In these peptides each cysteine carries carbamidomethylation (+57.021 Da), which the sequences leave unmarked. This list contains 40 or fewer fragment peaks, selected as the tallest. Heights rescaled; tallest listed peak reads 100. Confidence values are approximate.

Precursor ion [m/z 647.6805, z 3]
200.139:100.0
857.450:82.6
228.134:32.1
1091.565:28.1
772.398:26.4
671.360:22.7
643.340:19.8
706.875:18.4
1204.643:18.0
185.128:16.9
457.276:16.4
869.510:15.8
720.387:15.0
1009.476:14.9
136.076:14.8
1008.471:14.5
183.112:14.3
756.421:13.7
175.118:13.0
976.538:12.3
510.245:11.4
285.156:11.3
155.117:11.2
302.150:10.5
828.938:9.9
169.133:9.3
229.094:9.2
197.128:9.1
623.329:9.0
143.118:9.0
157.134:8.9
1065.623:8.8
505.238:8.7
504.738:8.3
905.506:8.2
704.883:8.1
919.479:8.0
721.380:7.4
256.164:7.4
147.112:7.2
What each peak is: y1 175.118; a2 200.139; b2 228.134; b3 285.156; GIM internal 302.150; b10-NH3²⁺ 510.245; y12²⁺ 671.360; y13²⁺ 706.875; y6 720.387; y14²⁺ 772.398; y15²⁺ 828.938; y16²⁺ 857.450; y8 905.506; y9 976.538; y10 1091.565; y11 1204.643
First choice: NIGIMAHIDAGKTTLTER (firm)
Elemental formula: C82H141N25O27S | Calculated monoisotopic mass: 1940.0149 Da | Explained intensity: 61% | Stretches of unproven order: N1-I2, G11-K12, T13-E17

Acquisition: The enzyme used for digestion was trypsin.